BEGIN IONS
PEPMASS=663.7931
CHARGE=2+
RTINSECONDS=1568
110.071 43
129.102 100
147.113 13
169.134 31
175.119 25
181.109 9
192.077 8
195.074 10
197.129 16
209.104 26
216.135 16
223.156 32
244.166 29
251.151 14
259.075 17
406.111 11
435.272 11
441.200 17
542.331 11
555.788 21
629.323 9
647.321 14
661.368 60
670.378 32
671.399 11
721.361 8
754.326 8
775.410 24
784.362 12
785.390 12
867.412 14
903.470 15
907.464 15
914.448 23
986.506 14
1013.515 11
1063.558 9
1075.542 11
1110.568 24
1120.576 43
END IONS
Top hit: EM(ox)M(ox)QNPEFIR - 0.99
Precursor error: -2.1 ppm
Explained intensity: 21%
Backbone bonds with an ion: 5 of 9
Neutral mass: 1325.572 Da
Order not fixed by the main ion series: E1-M3, P6-E7, F8-I9
What each peak is:
- y5, 661.368
- y1, 175.119
- y6, 775.410
- b2-H2O, 259.075
- y7, 903.470
- y8-CH4SO, 986.506
- y3, 435.272
- b3-H2O, 406.111

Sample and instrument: Protein cleavage by trypsin. How were the ions fragmented? By HCD.